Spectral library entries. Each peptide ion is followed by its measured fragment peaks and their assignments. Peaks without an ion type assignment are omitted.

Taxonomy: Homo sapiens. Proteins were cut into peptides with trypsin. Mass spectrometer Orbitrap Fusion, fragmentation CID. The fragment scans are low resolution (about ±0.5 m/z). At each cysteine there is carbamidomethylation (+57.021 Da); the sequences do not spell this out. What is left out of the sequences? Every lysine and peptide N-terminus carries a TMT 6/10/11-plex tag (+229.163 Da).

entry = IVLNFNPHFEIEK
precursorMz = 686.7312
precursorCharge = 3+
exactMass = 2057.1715
1) 376.29 [34] y(1)
2) 442.34 [12] b(2)
3) 505.34 [62] y(2)
4) 516.36 [13] y(6)^2
5) 555.53 [20] b(3)
6) 564.95 [76] y(7)^2
7) 583.08 [87] b(8)^2
8) 618.40 [38] y(3)
9) 656.23 [29] b(9)^2
10) 669.45 [21] b(4)
11) 681.10 [12] prec-H2O^3
12) 721.03 [81] b(10)^2
13) 747.47 [67] y(4)
14) 748.48 [21] y(4)+i
15) 777.67 [30] b(11)^2
16) 816.56 [25] b(5)
17) 841.87 [25] b(12)^2
18) 858.46 [14] y(12)^2
19) 894.48 [90] y(5)
20) 895.46 [47] y(5)+i
21) 930.61 [100] b(6)
22) 931.59 [46] b(6)+i
23) 1031.57 [16] y(6)
Confidence in the match: almost certain

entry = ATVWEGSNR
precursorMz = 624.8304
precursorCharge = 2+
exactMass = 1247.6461
1) 301.21 [16] b(1)
2) 402.21 [15] b(2)
3) 433.25 [90] y(4)
4) 434.21 [13] y(4)+i
5) 483.32 [11] b(3)-H2O
6) 501.37 [36] b(3)
7) 562.22 [10] y(5)
8) 616.16 [97] prec-H2O^2
9) 659.41 [7] a(4)
10) 687.38 [26] b(4)
11) 688.37 [10] b(4)+i
12) 748.37 [18] y(6)
13) 788.41 [8] a(5)
14) 816.44 [100] b(5)
15) 817.44 [39] b(5)+i
16) 847.29 [12] y(7)
17) 873.52 [11] b(6)
18) 948.51 [36] y(8)
19) 949.60 [13] y(8)+i
20) 960.49 [13] b(7)
21) 961.65 [8] b(7)+i
22) 1074.49 [17] b(8)
23) 1075.55 [11] b(8)+i
Confidence in the match: almost certain